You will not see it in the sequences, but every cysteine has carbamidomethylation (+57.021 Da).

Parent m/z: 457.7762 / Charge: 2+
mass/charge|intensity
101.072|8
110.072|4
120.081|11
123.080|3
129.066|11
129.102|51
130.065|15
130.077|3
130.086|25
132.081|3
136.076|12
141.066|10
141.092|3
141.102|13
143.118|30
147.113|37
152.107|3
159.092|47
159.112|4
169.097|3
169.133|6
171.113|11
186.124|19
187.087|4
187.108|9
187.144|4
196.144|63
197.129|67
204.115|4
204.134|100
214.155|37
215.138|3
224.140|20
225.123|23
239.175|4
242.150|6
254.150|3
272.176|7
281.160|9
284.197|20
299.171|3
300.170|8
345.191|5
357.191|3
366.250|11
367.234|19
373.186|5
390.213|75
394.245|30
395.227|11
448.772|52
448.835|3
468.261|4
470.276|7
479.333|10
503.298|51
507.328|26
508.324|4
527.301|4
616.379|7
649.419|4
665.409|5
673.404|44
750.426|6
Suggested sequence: QLGLLWGK
Estimated confidence: very high
Elemental formula: C44H71N11O10 | Error: -0.8 ppm | Backbone bonds with an ion: 6 of 7 | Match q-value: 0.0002
Peaks accounted for:
204.134 y2
390.213 y3
448.772 prec-H2O^2
129.102 y1-H2O
503.298 y4
159.092 W immonium
673.404 y6
214.155 a2
147.113 y1
394.245 b4-H2O
143.118 internal LG-CO
507.328 b5-H2O
130.086 y1-NH3
225.123 b2-NH3
284.197 internal LGL
224.140 b2-H2O
186.124 y2-H2O
171.113 internal LG
395.227 b4-NH3
187.108 y2-NH3
281.160 b3-H2O
101.072 a1
300.170 internal LW
272.176 internal LW-CO
470.276 internal GLLW
616.379 y5
242.150 b2
750.426 b7-H2O
373.186 y3-NH3
299.171 b3
357.191 internal LWG

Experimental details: Sampled organism(s): Salmo salar. Naive Atlantic salmon were challenged with the amoeba Paramoeba perurans, the cause of amoebic gill disease, and gill and serum were sampled from unchallenged controls and at 2, 3, 4, 7, 9, 11 and 14 days post-inoculation (four fish per timepoint). Label-free proteomics compared each timepoint with naive controls to characterise the early host immune response. This deposit holds serum runs only. Sample details: material: blood serum. The digest was prepared with trypsin. Tandem mass spectra were obtained on Q Exactive by means of HCD fragmentation.